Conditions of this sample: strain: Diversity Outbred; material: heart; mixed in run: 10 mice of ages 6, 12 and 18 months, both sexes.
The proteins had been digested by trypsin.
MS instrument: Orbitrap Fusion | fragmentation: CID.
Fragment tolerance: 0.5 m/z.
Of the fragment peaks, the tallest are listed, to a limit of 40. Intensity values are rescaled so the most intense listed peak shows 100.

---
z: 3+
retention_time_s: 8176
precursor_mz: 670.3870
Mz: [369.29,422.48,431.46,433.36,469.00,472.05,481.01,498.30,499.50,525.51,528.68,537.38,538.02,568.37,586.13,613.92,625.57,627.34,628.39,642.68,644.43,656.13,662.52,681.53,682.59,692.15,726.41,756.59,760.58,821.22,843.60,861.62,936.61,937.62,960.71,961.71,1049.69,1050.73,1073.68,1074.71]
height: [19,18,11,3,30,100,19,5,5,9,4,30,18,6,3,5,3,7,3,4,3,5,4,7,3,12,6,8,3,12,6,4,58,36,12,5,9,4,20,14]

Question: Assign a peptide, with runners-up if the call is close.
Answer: (tmt)-SATASLTVLPLVEEPPR
Match confidence: near certain

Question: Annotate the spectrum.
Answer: 369.29 is y3 +PPR | 498.30 is y4 +E | 627.34 is y5 +E | 726.41 is y6 +V | 936.61 is y8 +PL | 469.00 is y8(2+) | 1049.69 is y9 +L | 525.51 is y9(2+) | 625.57 is y11(2+) +TV | 760.58 is b6 | 861.62 is b7 +T | 431.46 is b7(2+) | 960.71 is b8 +V | 481.01 is b8(2+) | 1073.68 is b9 +L | 537.38 is b9(2+) | 586.13 is b10(2+) +P | 642.68 is b11(2+) +L | 692.15 is b12(2+) +V | 756.59 is b13(2+) +E | 821.22 is b14(2+) +E | 843.60 is b7-H2O | 472.05 is b8-H2O(2+) | 628.39 is y5 13C | 937.62 is y8 13C | 961.71 is b8 13C | 1050.73 is y9 13C | 1074.71 is b9 13C

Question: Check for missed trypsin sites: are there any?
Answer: None.

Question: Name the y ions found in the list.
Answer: y3, y4, y5, y6, y8, y9 and y11.

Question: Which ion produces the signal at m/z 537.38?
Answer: The peak at m/z 537.38 is assigned to b9(2+), which represents the first 9 residues (SATASLTVL), charge 2+.